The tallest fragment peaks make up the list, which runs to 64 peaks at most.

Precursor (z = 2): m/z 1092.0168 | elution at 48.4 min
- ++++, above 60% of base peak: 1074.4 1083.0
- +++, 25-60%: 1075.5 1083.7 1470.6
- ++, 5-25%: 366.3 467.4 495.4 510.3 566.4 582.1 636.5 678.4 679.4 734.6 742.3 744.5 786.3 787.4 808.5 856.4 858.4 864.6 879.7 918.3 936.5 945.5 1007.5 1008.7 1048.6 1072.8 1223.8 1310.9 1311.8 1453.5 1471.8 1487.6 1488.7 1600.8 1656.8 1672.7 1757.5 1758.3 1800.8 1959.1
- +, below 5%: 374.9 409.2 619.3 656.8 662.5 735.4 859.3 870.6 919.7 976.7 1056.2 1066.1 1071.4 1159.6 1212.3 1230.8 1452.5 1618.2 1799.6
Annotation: y3 366.3, y4 495.4, y5 566.4, y6 679.4, y7 808.5, y8 936.5, y9 1007.5, y11 1223.8, y12 1310.9, y13 1470.6, y15 1656.8, y16++ 879.7, y6-NH3 662.5, y13-NH3 1453.5, y16-H2O++ 870.6, b4-NH3 409.2, b5-NH3 510.3, b8-NH3 856.4, b10-H2O 1071.4, b11-NH3 1159.6, b12-NH3 1230.8, b14-NH3 1487.6, b15-NH3 1600.8, b17-NH3 1800.8, precursor-H2O++ 1083.0, y12 M+1 1311.8, y13 M+1 1471.8
Possible peptides:
1. QPTVTSVC[+57.0215]SESAQELAEGQR[+6.0201] (confidence 0.99)
Calculated monoisotopic mass: 2182.0268 Da
Mass error: -3.5 ppm
Explained intensity: 46%
Cleavages seen: 12 of 19
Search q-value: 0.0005
Protein: PDZ and LIM domain protein 5 (Pdlim5, Q8CI51)
Protein positions: 206-225
Order not fixed by the main ion series: Q1-V4, S6-V7, E10-S11, G18-R20

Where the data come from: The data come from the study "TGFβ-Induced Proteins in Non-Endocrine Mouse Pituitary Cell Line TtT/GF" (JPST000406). Organism(s): Mus musculus. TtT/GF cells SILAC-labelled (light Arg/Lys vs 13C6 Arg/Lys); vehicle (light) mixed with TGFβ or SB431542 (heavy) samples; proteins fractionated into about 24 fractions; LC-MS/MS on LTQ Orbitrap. Conditions of this sample: strain: TtT/GF; material: cultured cells; silac mix: vehicle (light) and TGFβ (heavy); fraction: fraction 3. The protease here was trypsin. The mass spectrometer used for acquisition was LTQ Orbitrap. Fragment tolerance: 0.5 m/z.